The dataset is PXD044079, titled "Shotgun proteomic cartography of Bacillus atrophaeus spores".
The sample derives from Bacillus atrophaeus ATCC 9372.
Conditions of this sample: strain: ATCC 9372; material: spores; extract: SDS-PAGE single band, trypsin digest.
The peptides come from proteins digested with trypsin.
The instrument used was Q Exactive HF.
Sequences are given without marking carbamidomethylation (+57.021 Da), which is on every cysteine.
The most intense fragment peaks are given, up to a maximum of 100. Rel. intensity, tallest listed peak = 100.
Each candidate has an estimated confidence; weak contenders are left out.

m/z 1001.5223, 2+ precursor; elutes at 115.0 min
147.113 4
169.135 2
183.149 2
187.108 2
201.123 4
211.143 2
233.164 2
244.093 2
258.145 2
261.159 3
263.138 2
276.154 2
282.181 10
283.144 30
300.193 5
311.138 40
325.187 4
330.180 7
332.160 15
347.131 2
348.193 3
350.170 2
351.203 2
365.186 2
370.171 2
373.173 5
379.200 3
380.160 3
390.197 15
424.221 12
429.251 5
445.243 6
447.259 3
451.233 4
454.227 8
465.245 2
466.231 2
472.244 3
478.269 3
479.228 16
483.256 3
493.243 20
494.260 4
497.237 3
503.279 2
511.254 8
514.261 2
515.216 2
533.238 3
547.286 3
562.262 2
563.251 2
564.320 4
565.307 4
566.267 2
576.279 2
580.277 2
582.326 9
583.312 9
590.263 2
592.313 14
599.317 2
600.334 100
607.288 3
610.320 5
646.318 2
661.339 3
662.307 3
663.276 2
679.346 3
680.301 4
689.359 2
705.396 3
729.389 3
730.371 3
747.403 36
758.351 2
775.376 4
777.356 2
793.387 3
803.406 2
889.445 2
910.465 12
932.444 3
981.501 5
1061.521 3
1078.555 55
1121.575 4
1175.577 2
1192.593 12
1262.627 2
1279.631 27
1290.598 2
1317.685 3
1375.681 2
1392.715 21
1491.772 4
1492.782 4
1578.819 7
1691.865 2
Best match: YFLSVISNPAYFPINEK
Match confidence: almost certain, 99%
Could also be: none in contention
Mods: none | Elemental formula: C97H140N20O26 | Precursor mass error: +2.6 ppm | Intensity explained: 82% | Order not fixed by the main ion series: Y1-F2
Fragment annotation:
- 147.113: y1
- 183.149: int. PI-28
- 187.108: int. SV
- 201.123: int. LS
- 211.143: int. PI
- 233.164: int. FL-28
- 244.093: int. NE
- 258.145: y2-18
- 261.159: int. FL
- 276.154: y2
- 282.181: int. LSV-18
- 283.144: a2
- 300.193: int. LSV
- 311.138: b2
- 325.187: int. PIN
- 330.180: int. FLS-18
- 332.160: int. PAY
- 348.193: int. FLS
- 370.171: int. SNPA
- 373.173: y3-17
- 390.197: y3
- 424.221: b3
- 447.259: int. FLSV
- 454.227: int. PINE
- 479.228: int. PAYF
- 483.256: a4
- 493.243: b4-18
- 503.279: y4
- 511.254: b4
- 576.279: int. PAYFP
- 582.326: y5-18
- 583.312: y5-17
- 592.313: b5-18
- 600.334: y5
- 610.320: b5
- 689.359: int. PAYFPI
- 705.396: b6-18
- 729.389: y6-18
- 730.371: y6-17
- 747.403: y6
- 910.465: y7
- 981.501: y8
- 1061.521: y9-17
- 1078.555: y9
- 1175.577: y10-17
- 1192.593: y10
- 1279.631: y11
- 1375.681: y12-17
- 1392.715: y12
- 1491.772: y13
- 1492.782: y13 isotope
- 1578.819: y14